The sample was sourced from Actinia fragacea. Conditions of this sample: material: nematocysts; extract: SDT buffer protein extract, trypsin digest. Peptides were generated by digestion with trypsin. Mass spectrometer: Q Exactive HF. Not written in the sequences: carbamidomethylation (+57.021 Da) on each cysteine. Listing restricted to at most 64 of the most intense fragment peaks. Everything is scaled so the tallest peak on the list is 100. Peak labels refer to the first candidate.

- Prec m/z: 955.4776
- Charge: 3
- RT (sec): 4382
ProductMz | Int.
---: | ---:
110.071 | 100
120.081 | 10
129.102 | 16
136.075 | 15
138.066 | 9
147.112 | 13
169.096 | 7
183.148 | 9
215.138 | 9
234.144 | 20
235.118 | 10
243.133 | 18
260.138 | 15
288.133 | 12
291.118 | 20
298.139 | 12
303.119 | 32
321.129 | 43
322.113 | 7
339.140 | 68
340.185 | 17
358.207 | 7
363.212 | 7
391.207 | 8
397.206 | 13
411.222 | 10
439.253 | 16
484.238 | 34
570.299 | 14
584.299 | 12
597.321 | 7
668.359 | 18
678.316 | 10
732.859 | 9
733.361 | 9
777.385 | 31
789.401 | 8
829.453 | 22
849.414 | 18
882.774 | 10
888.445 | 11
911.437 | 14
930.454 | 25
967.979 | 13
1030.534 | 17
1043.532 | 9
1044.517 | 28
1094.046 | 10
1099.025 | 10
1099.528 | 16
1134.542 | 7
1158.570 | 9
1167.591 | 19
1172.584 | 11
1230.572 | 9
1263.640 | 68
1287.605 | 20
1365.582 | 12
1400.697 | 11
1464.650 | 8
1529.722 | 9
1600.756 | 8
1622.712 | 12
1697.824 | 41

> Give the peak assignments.
- 147.112: y1 +K
- 234.144: y2 +S
- 397.206: y3 +Y
- 484.238: y4 +S
- 597.321: y5 +I
- 668.359: y6 +A
- 930.454: y8 +FD
- 1043.532: y9 +I
- 1172.584: y10 +E
- 1287.605: y11 +D
- 1400.697: y12 +I
- 1529.722: y13 +E
- 1600.756: y14 +A
- 1697.824: y15 +P
- 849.414: y15²⁺
- 1044.517: y19²⁺
- 1094.046: y20²⁺ +V
- 1158.570: y21²⁺ +E
- 1263.640: y23²⁺ +PI
- 888.445: y24³⁺ +H
- 339.140: b3 +NSH
- 678.316: b6 +PIE
- 777.385: b7 +V
- 1030.534: b10 +PVG
- 1167.591: b11 +H
- 584.299: b11²⁺
- 732.859: b14²⁺ +PAE
- 789.401: b15²⁺ +I
- 911.437: b17²⁺ +DE
- 967.979: b18²⁺ +I
- 1099.025: b20²⁺ +FD
- 1134.542: b21²⁺ +A
- 129.102: y1-H2O
- 321.129: b3-H2O
- 322.113: b3-NH3
- 169.096: internal-PA
- 215.138: internal-IE-CO
- 235.118: internal-HP
- 243.133: internal-IE
- 298.139: internal-PAE
- 340.185: internal-PIE
- 391.207: internal-PVGH
- 411.222: internal-PAEI
- 439.253: internal-PIEV
- 110.071: imm H
- 120.081: imm F
- 136.075: imm Y
- 733.361: b14²⁺ M+1
- 1099.528: b20²⁺ M+1

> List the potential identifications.
- NSHPIEVPVGHPAEIDEIFDAISYSK	0.99